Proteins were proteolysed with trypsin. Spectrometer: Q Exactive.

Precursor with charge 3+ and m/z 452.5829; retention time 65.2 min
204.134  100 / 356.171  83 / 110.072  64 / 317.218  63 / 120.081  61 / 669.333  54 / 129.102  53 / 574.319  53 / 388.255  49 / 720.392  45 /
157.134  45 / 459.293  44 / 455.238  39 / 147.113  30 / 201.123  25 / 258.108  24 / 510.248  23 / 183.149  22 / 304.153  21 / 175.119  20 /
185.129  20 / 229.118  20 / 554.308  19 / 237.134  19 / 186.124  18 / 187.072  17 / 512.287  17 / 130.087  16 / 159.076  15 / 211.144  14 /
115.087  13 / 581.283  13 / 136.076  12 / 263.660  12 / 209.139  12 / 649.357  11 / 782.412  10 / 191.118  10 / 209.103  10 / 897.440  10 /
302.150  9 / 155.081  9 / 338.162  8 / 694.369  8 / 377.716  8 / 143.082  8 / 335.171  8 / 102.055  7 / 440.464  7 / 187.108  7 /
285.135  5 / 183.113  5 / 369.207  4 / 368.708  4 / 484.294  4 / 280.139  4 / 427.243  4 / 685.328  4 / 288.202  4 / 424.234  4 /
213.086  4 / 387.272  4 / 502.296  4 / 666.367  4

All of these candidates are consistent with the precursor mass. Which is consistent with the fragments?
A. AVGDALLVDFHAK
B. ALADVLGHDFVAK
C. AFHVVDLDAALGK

Select C (AFHVVDLDAALGK). Series b and y, matched ions: 1 for A, 3 for B and 13 for C.

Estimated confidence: 99%
Labelled peaks:
147.113,y1+
204.134,y2+
317.218,y3+
388.255,y4+
459.293,y5+
574.319,y6+
356.171,b3+
455.238,b4+
554.308,b5+
669.333,b6+
335.171,b6++
782.412,b7+
897.440,b8+
129.102,y1-H2O+
130.087,y1-NH3+
186.124,y2-H2O+
187.108,y2-NH3+
338.162,b3-H2O+
191.118,a2+
427.243,a4+
115.087,internal-AA-CO
143.082,internal-AA
157.134,internal-AL-CO
159.076,internal-DA-CO
185.129,internal-AL
187.072,internal-DA
201.123,internal-DL-CO
209.139,internal-HV-CO
229.118,internal-DL
237.134,internal-HV
258.108,internal-DAA
285.135,internal-FH
110.072,imm. H
120.081,imm. F